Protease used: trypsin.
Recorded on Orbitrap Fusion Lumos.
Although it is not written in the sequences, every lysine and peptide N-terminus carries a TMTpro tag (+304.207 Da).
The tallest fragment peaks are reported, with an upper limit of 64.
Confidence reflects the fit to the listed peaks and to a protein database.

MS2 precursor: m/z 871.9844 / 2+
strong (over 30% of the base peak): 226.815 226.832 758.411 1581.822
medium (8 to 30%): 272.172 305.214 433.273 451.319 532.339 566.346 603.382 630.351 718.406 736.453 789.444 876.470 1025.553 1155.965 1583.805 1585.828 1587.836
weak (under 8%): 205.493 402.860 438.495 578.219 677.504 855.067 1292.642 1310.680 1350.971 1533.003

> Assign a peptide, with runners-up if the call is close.
QVADASMGLDK
Est. probability: 0.99

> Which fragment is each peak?
m/z 305.214: intact tag
m/z 433.273: b1+
m/z 451.319: y1+
m/z 532.339: b2+
m/z 566.346: y2+
m/z 603.382: b3+
m/z 718.406: b4+
m/z 736.453: y4+
m/z 789.444: b5+
m/z 876.470: b6+
m/z 1025.553: y7+
m/z 1292.642: b10+
m/z 1310.680: y10+